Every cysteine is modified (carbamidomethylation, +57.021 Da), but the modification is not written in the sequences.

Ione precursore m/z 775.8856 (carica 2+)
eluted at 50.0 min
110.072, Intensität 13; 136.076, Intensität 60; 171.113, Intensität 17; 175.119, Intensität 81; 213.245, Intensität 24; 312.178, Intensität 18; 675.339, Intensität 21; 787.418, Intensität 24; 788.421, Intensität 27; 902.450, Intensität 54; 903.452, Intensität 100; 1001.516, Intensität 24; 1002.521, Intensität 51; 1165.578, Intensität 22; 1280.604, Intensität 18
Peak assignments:
imm. H	110.072
imm. Y	136.076
b2	171.113
y1	175.119
y2	312.178
y6	787.418
y7	902.450
y8	1001.516
First choice: LGTDYVDLYQAHR
Match probability: 0.99
Modifications: none; Chemical formula: C69H103N19O22; Theoretical neutral mass: 1549.7525 Da; Share of listed intensity explained: 52%; Backbone bonds with an ion: 6 of 12; Neutral mass: 1549.757 Da; Order not shown by the fragments: L1-G2, T3-Y5, L8-A11

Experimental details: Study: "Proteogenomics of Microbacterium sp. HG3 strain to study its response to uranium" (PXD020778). Sample origin: Microbacterium sp. Recorded for this sample: strain: HG3. Proteins were proteolysed with trypsin. Instrument for these spectra: Q Exactive HF.